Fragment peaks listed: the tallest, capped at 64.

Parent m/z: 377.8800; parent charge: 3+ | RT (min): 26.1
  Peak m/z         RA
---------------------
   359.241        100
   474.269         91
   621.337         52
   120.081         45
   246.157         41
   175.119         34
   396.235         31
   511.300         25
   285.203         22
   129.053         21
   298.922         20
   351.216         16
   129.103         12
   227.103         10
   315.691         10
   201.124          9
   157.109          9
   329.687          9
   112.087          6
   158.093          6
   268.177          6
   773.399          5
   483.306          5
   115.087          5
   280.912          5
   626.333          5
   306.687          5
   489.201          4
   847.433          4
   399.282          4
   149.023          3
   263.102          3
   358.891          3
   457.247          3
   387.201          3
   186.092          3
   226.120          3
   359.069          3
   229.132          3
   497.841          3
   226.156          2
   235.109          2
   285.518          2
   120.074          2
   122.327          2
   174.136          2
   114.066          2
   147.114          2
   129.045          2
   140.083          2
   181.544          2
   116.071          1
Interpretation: RKPEFDIAR
Confidence: very strong
Chemical formula: C50H82N16O14
Error: -1.3 ppm
Cleavages seen: 6 of 8
From protein: Transmembrane channel-like protein 6 (TMC6, Q7Z403)
Species: Homo sapiens
Neutral mass: 1130.618 Da
Residues whose order the peaks leave open: R1-K2, P3-E4
Fragment annotation: 112.09 imm. R-NH3, 120.08 imm. F, 157.11 y1-H2O, 158.09 y1-NH3, 175.12 y1, 226.16 internal KP, 227.10 internal PE, 229.13 y2-NH3, 235.11 internal FD-CO, 246.16 y2, 263.10 internal FD, 268.18 b2-NH3, 285.20 b2, 329.69 b5++, 359.24 y3, 387.20 b6++, 457.25 y4-NH3, 474.27 y4, 483.31 a4, 489.20 internal PEFD, 511.30 b4, 621.34 y5, 773.40 b6, 847.43 y7

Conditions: Source organism: Homo sapiens. Protease for the digest: trypsin. The fragments were produced by HCD.